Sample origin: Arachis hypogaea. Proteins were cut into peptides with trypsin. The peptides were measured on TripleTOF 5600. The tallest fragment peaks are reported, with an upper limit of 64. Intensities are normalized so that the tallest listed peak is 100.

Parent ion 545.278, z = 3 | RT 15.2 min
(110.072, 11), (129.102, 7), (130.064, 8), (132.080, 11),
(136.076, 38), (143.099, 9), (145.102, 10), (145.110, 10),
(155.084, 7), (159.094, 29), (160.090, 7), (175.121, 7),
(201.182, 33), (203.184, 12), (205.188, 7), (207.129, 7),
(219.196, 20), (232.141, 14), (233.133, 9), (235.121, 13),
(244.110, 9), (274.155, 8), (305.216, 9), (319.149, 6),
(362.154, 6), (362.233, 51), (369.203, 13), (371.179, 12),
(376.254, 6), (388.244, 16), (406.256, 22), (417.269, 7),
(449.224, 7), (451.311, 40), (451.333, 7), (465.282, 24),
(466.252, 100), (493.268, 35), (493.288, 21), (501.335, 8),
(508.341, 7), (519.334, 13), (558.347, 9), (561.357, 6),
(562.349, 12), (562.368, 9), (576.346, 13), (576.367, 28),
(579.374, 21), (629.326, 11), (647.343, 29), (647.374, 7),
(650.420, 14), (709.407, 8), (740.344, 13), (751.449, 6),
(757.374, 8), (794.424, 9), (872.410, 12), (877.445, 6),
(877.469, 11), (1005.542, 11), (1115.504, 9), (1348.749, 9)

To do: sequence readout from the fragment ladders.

Precursor m/z = 545.278, charge = 3+, neutral mass = 1632.812 Da.

We read the y series from the C-terminus, starting from water plus a proton (19.018):
y1 175.121: +156.103 = R
y2 232.141: +57.020 = G
y3 369.203: +137.062 = H
y4 466.252: +97.049 = P
y5 629.326: +163.074 = Y
y6 757.374: +128.048 = Q
y7 872.410: +115.036 = D
y9 1115.504: +243.094 = a gap that fits D + Q, or E + N, or G + W (order open)
Step from the last y ion to MH+: 518.32 = a gap that fits D + V, after taking off the terminal +304.21 (order open)

b series read N-terminus first; origin at a proton (1.007):
b1 406.256: +405.249 = T with the terminal +304.21
b3 576.367: +170.111 = a gap that fits A + V, or G + L/I (order open)
b5 877.469: +301.102 = a gap that fits D + W (order open)
b6 1005.542: +128.073 = Q

b 406.256 plus y 1115.504 differs from the neutral mass plus two protons by 113.07 = L/I
b 576.367 plus y 1115.504 differs from the neutral mass plus two protons by 57.04 = G
b 576.367 plus y 872.410 differs from the neutral mass plus two protons by 186.05 = W

The matched peptide is (+304.21)-TIGWDQYPHGR, calculated mass 1632.832 Da. The steps do not tell L from I, so the letters chosen there are not shown by the ladders.

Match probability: 99%
Ion assignments: 110.072 -> imm. H | 136.076 -> imm. Y | 159.094 -> imm. W | 175.121 -> y1 | 232.141 -> y2 | 305.216 -> cleaved tag | 369.203 -> y3 | 406.256 -> b1 | 449.224 -> y4-NH3 | 466.252 -> y4 | 501.335 -> b2-H2O | 558.347 -> b3-H2O | 576.367 -> b3 | 629.326 -> y5 | 740.344 -> y6-NH3 | 757.374 -> y6 | 872.410 -> y7 | 877.469 -> b5 | 1005.542 -> b6 | 1115.504 -> y9